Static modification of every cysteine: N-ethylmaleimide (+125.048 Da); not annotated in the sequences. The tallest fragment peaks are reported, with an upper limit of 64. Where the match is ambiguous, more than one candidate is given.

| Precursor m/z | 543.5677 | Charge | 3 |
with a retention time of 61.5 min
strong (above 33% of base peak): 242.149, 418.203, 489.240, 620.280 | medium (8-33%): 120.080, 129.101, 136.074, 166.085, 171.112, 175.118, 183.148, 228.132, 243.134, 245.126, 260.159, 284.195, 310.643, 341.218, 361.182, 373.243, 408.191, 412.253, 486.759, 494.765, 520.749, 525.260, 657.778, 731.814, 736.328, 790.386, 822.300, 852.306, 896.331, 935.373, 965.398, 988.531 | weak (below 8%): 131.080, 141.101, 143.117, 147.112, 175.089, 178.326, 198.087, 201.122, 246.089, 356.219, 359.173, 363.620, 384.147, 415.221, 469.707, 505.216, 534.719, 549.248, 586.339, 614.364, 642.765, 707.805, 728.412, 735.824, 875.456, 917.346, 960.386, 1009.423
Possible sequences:
  GTGVAASELGLMAGADR with an iron(III) ion in place of three protons (+52.911 Da); the site is not settled	0.90
Measured neutral mass: 1627.681 Da
Annotated peaks: a2 131.080, internal-VA-28 143.117, internal-VA 171.112, y1 175.118, b3-18 198.087, internal-GVA 228.132, internal-VAA 242.149, y5^2 245.126, internal-LGL 284.195, y6^2 310.643, y3 361.182, y4 418.203, y5 489.240, y6 620.280, y13^2 657.778, y15^2 735.824, y15^2 M+1 736.328, y8 790.386, b10 896.331, b11 1009.423

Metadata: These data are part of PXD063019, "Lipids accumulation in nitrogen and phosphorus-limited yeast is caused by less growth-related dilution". Species listed for the study: Yarrowia lipolytica and Rhodotorula toruloides. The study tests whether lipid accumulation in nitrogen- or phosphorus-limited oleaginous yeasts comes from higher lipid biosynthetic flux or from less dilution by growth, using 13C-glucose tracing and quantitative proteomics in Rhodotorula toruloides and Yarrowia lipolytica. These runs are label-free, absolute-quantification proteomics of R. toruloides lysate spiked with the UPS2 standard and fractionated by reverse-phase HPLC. Protein cleavage by trypsin. Spectra were acquired by HCD fragmentation.